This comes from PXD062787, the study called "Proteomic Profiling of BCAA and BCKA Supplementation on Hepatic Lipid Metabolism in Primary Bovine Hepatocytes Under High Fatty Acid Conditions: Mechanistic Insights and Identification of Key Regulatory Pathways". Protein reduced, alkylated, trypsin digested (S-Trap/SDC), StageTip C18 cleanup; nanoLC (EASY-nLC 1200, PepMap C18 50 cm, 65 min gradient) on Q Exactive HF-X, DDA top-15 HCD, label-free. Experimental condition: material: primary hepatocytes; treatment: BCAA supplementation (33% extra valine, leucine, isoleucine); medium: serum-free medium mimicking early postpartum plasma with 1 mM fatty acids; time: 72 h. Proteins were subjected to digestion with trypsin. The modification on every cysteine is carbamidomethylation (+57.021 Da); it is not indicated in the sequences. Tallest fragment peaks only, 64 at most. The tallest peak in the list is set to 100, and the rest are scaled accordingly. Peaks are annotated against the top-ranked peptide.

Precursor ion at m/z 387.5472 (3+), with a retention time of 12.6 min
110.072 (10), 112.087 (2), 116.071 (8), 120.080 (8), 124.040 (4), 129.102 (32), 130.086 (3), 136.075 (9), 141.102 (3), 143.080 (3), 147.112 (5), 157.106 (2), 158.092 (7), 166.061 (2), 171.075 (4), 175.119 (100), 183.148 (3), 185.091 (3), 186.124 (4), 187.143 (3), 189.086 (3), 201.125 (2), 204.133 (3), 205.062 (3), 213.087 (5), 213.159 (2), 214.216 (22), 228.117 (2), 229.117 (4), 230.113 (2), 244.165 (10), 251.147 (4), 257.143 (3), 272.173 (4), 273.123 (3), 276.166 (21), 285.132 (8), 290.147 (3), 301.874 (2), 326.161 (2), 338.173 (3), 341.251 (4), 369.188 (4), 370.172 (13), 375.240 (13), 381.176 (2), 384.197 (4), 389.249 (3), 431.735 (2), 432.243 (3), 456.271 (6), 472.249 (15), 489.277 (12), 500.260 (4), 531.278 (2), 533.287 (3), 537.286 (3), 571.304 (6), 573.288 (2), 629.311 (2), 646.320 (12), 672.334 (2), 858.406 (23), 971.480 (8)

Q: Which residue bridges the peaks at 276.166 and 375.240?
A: Taking the difference yields 99.074, in agreement with valine (V), residue mass 99.068.

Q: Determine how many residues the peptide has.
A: 10 amino acid residues.

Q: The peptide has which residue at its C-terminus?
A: R (arginine).

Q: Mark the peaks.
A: y1 +R = 175.119 | y2 +T = 276.166 | y3 +V = 375.240 | y4 +N = 489.277 | b3 +KVI = 341.251 | b5 +DD = 571.304 | y1-NH3 = 158.092 | y4-NH3 = 472.249 | y5-NH3 = 573.288 | Imm-R-NH3 = 112.087

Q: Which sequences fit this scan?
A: KVIDDTNVTR
Certainty: 99%

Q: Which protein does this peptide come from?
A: KRT18 protein (KRT18, A6H7D3), residues 199 to 208.